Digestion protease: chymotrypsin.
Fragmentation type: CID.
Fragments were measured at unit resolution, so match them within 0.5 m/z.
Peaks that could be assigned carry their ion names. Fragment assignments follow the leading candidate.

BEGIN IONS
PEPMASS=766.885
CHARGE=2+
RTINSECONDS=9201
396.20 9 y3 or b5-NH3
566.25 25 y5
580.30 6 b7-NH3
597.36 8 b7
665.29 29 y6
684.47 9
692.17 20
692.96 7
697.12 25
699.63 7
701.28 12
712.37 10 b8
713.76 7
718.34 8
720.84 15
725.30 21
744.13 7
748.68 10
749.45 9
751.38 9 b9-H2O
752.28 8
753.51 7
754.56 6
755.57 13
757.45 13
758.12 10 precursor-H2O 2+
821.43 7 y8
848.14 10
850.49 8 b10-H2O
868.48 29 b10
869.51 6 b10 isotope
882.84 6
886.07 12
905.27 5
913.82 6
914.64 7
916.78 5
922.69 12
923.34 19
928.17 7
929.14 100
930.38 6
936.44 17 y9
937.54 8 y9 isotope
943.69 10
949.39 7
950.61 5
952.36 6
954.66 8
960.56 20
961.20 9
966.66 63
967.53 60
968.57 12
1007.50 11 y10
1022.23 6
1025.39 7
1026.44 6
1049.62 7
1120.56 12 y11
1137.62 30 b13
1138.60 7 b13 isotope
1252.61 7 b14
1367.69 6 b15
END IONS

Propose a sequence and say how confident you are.
GGLGQLADGVVGLDDF (prob. 0.99)

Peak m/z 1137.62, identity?
m/z 1137.62 is assigned as b13, that is, the first 13 residues (GGLGQLADGVVGL), charge 1+.

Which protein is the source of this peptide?
Epithelial discoidin domain-containing receptor 1 (DDR1, Q08345), residues 226 to 241.

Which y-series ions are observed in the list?
y5, y6, y8, y9, y10 and y11.